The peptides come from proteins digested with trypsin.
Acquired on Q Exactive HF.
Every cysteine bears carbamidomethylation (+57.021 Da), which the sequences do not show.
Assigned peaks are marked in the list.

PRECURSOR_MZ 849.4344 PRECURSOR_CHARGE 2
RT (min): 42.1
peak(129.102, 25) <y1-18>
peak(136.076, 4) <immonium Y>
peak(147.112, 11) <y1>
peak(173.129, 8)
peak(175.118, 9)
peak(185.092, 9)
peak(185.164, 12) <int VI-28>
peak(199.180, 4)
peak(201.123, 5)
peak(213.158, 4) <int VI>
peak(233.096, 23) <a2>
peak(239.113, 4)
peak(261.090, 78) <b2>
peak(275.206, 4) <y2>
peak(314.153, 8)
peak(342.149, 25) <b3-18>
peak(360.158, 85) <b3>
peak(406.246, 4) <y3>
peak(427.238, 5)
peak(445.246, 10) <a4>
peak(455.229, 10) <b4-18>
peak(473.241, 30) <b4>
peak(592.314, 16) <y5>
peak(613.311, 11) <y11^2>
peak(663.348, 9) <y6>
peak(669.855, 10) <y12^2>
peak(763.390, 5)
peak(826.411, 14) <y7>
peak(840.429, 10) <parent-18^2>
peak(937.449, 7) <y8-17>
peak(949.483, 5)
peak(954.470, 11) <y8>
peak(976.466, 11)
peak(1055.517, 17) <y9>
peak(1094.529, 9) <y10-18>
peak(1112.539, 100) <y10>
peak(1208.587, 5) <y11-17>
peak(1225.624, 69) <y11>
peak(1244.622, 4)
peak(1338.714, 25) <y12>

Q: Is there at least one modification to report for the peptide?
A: Negative.

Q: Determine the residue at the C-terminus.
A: Lysine, i.e. K.

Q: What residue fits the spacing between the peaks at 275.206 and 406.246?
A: The observed gap, 131.040, agrees with the residue mass of methionine (M), 131.040.

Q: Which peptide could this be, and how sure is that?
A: EMVILGTQYAGEMKK (99%)

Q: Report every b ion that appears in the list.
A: b2, b3 and b4.

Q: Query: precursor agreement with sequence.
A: Referenced to the computed m/z of 849.4337, the error is +0.8 ppm.

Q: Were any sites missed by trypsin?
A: 1, namely after K14.

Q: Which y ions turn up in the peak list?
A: y1, y2, y3, y5, y6, y7, y8, y9, y10, y11 and y12.